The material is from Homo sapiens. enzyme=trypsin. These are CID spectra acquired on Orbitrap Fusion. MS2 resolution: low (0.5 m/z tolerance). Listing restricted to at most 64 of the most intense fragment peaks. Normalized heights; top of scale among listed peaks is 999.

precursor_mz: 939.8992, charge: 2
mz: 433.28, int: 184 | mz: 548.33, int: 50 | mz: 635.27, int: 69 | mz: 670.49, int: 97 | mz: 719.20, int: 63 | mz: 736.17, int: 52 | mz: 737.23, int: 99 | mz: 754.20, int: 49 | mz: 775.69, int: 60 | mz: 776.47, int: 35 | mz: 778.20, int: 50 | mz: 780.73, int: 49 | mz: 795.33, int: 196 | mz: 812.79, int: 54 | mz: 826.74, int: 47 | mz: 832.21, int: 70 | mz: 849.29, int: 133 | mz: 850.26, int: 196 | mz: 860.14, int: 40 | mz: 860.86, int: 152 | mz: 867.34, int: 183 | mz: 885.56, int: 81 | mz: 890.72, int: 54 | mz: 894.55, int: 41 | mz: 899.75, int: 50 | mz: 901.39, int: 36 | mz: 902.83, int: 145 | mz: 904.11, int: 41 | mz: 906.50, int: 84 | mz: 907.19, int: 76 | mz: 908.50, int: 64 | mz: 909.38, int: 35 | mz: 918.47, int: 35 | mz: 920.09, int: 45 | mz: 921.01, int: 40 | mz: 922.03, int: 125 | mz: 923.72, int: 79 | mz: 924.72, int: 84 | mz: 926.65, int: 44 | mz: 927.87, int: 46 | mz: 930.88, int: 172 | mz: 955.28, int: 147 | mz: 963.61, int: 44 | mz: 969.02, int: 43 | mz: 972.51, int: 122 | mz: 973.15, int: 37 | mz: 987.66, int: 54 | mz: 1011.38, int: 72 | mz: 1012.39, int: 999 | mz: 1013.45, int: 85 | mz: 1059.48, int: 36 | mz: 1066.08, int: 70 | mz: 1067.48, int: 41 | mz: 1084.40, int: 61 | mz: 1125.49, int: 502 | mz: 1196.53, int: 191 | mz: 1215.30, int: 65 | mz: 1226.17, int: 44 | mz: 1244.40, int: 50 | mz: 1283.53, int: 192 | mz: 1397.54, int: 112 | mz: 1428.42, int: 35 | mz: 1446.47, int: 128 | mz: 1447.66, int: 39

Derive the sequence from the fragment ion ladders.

The uncharged mass of the precursor at m/z 939.8992 (2+) is 1877.784 Da.

We read the y series from the C-terminus, starting from water plus a proton (19.018):
y2 433.28: +414.26 = a mass that would fit G + K(+229.16)
y3 548.33: +115.05 = D
y4 635.27: +86.94 = S
y5 795.33: +160.06 = C(+57.02)
y6 955.28: +159.95 = C(+57.02)
y7 1012.39: +57.11 = G
y8 1125.49: +113.10 = L/I
y9 1196.53: +71.04 = A
y10 1283.53: +87.00 = S
y11 1397.54: +114.01 = N
MH+ - last y ion: 481.25 = a gap of unknown composition

With a proton (1.007) as the starting point, the b ladder from the N-terminus reads:
b? 754.20: +753.19 = a gap of unknown composition
b? 867.34: +113.14 = L/I
b? 1084.40: +217.06 = a mass that would fit C(+57.02) + G
b? 1244.40: +160.00 = C(+57.02)
b? 1446.47: +202.07 = a mass that would fit A + M, or D + S, or T + T
End of the b ladder to MH+ - H2O: 414.31 = a mass that would fit G + K(+229.16)

Together the steps give [481.25 Da]NSALGC[+57.0215]C[+57.0215]SD[414.26 Da], with each open stretch written as its mass. L = Leu or Ile.

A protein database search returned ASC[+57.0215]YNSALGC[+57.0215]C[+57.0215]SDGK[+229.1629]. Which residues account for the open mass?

The gap of 481.25 is ASC[+57.0215]Y, calculated 481.163.
The gap of 414.26 is GK[+229.1629], calculated 414.279.
Peptide mass: 1877.791 Da (calculated).

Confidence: confident, 99%
Peak assignments: 433.28 = y2, 548.33 = y3, 635.27 = y4, 795.33 = y5, 955.28 = y6, 1012.39 = y7, 1125.49 = y8, 1196.53 = y9, 1283.53 = y10, 1397.54 = y11, 860.86 = y13++, 754.20 = b7, 867.34 = b8, 1084.40 = b10, 1244.40 = b11, 1446.47 = b13, 736.17 = b7-H2O, 737.23 = b7-NH3, 849.29 = b8-H2O, 850.26 = b8-NH3, 1067.48 = b10-NH3, 1428.42 = b13-H2O, 930.88 = precursor-H2O++, 1013.45 = y7 iso1, 1447.66 = b13 iso1